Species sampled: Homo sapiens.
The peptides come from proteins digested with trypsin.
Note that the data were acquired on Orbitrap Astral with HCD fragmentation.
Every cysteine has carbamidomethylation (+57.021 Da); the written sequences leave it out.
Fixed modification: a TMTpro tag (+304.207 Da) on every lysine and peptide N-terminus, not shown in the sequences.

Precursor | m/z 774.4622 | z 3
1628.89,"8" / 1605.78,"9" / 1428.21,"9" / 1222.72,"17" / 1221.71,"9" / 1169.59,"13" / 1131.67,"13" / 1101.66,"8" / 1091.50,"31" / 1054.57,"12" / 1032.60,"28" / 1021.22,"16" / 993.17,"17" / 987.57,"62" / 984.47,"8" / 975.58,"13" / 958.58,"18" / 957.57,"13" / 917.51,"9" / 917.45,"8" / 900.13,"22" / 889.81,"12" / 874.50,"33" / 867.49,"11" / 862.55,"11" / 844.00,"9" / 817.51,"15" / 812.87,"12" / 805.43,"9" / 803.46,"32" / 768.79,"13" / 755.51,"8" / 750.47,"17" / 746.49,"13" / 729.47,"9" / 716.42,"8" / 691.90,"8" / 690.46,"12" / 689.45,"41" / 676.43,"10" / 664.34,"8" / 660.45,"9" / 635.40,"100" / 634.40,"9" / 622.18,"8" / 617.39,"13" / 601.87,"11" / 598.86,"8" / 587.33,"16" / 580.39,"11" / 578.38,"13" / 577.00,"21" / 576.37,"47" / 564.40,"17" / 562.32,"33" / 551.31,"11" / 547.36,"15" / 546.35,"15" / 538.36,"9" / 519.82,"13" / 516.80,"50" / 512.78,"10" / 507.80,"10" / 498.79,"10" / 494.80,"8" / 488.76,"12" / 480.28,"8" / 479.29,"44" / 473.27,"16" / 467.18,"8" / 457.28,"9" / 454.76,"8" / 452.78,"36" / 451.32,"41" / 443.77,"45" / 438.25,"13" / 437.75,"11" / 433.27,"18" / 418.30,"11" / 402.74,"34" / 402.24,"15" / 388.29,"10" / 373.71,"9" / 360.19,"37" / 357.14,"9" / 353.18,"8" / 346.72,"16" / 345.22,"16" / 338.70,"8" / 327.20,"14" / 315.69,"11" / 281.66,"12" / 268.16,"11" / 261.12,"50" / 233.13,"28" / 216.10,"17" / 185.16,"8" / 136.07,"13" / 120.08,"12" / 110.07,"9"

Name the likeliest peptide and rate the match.
EQLQALIPYVLNPSK
Confidence in the match: 99%

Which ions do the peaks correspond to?
Y immonium at 136.07 | VLN internal at 327.20 | PYV internal at 360.19 | y1 at 451.32 | IPYV internal at 473.27 | y2 at 538.36 | b2 at 562.32 | y3-H2O at 617.39 | y3 at 635.40 | prec-NH3³⁺ at 768.79 | b4 at 803.46 | y5 at 862.55 | b5 at 874.50 | b6 at 987.57 | y8 at 1221.71